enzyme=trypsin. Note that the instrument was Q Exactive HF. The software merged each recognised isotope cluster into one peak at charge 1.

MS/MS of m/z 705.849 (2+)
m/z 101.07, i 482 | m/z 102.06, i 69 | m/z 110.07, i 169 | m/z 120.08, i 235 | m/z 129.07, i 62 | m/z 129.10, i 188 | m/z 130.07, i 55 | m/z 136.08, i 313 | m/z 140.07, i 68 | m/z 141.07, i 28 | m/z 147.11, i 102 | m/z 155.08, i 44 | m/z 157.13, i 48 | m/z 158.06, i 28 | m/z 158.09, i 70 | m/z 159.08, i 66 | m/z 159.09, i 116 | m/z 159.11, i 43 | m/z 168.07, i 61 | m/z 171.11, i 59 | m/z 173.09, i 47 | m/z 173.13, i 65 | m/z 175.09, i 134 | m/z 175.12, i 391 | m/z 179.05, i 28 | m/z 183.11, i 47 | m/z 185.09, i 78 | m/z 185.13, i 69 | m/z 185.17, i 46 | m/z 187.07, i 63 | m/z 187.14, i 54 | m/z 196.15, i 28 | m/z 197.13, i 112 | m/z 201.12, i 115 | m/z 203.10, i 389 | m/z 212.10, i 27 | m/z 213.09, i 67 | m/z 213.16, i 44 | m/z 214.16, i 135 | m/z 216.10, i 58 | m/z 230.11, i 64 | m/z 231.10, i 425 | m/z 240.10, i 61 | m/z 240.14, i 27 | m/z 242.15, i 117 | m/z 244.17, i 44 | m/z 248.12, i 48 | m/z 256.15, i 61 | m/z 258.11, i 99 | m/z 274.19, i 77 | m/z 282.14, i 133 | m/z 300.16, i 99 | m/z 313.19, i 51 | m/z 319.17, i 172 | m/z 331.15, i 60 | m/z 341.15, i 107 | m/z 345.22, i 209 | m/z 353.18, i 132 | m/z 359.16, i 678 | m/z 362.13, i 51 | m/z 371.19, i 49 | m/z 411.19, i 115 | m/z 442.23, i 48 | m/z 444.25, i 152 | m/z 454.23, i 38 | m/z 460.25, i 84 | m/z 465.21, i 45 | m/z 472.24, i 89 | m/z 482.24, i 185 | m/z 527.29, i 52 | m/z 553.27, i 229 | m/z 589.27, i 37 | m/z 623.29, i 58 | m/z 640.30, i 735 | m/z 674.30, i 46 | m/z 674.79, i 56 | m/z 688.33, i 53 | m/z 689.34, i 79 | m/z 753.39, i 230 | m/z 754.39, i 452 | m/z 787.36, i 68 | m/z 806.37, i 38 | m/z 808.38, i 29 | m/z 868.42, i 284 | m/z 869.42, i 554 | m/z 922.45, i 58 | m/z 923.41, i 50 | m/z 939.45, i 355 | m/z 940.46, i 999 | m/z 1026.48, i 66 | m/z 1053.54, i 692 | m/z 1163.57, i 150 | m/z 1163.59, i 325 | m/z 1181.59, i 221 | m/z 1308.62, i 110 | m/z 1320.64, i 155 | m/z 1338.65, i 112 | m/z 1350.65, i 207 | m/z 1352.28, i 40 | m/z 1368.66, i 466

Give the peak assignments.
y1 = 175.12, y3 = 319.17, y4 = 482.24, y5 = 553.27, y6 = 640.30, y7 = 753.39, y8 = 868.42, y9 = 939.45, b2 = 231.10, b3 = 359.16, b4 = 472.24, y1-17 = 158.09, y4-17 = 465.21, y11-17 = 1163.57, b2-18 = 213.09, b3-18 = 341.15, b4-18 = 454.23, a2 = 203.10, a4 = 444.25, LAD internal = 300.16, QLA internal = 313.19, EQL-18 internal = 353.18, EQL internal = 371.19, EQLA internal = 442.23, imm Q = 101.07, imm E = 102.06, imm Y = 136.08

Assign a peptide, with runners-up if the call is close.
1. TEQLADLSAYGSR, probability 99%

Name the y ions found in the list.
y1, y3, y4, y5, y6, y7, y8 and y9.

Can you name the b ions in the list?
b2, b3 and b4.

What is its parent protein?
Histidine biosynthesis trifunctional protein (SMACR_02870, A0A8S8ZWA6), residues 90 to 102.